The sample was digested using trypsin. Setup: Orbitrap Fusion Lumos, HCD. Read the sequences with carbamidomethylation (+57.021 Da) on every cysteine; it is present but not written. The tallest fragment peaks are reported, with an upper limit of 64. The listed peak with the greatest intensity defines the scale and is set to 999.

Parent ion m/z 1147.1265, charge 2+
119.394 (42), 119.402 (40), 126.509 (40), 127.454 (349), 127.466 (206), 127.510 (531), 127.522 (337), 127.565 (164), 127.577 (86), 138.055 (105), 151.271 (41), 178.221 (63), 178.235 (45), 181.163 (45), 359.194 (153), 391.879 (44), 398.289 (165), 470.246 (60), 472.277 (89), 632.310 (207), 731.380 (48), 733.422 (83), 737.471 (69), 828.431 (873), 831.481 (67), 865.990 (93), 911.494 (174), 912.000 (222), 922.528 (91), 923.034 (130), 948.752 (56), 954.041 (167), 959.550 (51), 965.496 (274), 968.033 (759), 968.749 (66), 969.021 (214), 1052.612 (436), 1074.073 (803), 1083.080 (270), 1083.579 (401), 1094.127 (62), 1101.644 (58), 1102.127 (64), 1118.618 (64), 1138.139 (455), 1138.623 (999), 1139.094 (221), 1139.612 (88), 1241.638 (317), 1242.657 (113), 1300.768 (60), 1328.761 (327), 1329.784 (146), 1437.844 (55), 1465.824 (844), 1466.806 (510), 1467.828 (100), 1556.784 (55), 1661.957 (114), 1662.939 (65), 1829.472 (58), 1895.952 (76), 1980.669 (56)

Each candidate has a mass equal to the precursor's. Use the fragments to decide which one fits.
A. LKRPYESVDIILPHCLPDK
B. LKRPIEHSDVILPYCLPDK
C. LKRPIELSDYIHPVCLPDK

The answer is C. Matched fragment ions of the b and y series: 10 for A, 12 for B and 20 for C.

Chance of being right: 99%
Fragment annotation: 359.194 -> y3, 472.277 -> y4, 632.310 -> y5, 731.380 -> y6, 828.431 -> y7, 965.496 -> y8, 1241.638 -> y10, 1556.784 -> y13, 1895.952 -> y16, 398.289 -> b3, 737.471 -> b6, 1052.612 -> b9, 1328.761 -> b11, 1465.824 -> b12, 733.422 -> b12^2+, 1661.957 -> b14, 831.481 -> b14^2+, 911.494 -> b15^2+, 968.033 -> b16^2+, 1074.073 -> b18^2+, 1300.768 -> a11, 1138.623 -> parent-NH3^2+, 470.246 -> internal-PVCL, 912.000 -> b15^2+ M+1